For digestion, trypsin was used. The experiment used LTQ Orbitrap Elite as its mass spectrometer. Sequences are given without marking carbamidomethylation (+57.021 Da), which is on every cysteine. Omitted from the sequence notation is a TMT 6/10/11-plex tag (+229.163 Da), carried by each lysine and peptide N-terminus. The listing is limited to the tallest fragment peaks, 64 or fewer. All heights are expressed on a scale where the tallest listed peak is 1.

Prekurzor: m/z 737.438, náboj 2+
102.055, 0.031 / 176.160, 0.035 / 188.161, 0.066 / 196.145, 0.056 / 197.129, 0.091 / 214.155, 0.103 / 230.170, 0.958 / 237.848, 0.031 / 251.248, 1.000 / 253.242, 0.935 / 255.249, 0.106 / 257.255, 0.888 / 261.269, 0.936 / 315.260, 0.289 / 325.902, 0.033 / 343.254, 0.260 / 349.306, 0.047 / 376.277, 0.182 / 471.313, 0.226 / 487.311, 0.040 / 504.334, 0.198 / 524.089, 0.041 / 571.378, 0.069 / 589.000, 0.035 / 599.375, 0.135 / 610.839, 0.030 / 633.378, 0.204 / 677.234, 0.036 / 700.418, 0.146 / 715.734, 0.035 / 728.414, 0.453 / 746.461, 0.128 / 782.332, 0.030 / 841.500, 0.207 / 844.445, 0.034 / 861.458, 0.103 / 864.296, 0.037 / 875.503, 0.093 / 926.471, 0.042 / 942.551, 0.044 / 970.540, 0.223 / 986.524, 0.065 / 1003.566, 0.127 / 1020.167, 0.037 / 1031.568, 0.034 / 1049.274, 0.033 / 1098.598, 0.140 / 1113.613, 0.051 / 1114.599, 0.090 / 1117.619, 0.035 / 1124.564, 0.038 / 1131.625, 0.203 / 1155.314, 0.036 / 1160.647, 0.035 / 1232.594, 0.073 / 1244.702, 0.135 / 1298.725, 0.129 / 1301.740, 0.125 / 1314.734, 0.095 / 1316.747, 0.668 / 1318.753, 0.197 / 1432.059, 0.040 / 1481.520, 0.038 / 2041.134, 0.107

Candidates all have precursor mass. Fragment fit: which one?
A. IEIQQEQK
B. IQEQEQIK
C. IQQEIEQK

Option C. Matched b and y fragment ions: 8 for A, 8 for B and 14 for C.

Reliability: 99%
What each peak is: [(230.170, "tag ion"), (728.414, "b4"), (315.260, "a1"), (343.254, "b1"), (471.313, "b2"), (970.540, "b6"), (841.500, "b5"), (633.378, "y3"), (1131.625, "y7"), (504.334, "y2"), (376.277, "y1"), (700.418, "a4"), (1098.598, "b7"), (599.375, "b3"), (746.461, "y4"), (1003.566, "y6"), (875.503, "y5"), (1114.599, "y7-NH3"), (571.378, "a3"), (1113.613, "y7-H2O"), (942.551, "a6"), (487.311, "y2-NH3"), (102.055, "immonium E")]